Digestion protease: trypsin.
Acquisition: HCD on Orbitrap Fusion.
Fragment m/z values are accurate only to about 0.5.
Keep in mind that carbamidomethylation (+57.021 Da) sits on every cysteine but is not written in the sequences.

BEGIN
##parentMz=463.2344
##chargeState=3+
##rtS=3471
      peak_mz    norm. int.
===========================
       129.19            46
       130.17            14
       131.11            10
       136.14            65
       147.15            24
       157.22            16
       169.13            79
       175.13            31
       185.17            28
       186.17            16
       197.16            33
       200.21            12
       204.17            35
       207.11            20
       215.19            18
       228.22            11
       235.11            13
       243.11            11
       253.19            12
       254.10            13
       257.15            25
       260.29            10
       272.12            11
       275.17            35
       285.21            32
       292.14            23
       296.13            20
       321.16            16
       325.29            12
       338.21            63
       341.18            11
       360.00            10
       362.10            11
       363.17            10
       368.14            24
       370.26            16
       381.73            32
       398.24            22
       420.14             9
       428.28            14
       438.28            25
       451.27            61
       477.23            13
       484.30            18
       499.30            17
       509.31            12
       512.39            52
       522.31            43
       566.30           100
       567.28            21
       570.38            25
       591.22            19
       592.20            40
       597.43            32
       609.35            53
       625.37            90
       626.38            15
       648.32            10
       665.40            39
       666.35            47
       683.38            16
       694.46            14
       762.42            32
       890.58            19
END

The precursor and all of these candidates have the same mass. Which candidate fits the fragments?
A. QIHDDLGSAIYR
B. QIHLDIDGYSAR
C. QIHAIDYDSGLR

A, that is, QIHDDLGSAIYR. Matched fragment ions of the b and y series: 8 for A, 1 for B and 2 for C.

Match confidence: confident, 99%
Peak identities:
- 136.14: immonium Y
- 175.13: y1
- 321.16: y2-NH3
- 338.21: y2
- 362.10: b6^2 or b3-NH3
- 451.27: y3
- 477.23: b4-NH3
- 522.31: y4
- 591.22: b5-H2O
- 592.20: b5-NH3
- 609.35: y5
- 666.35: y6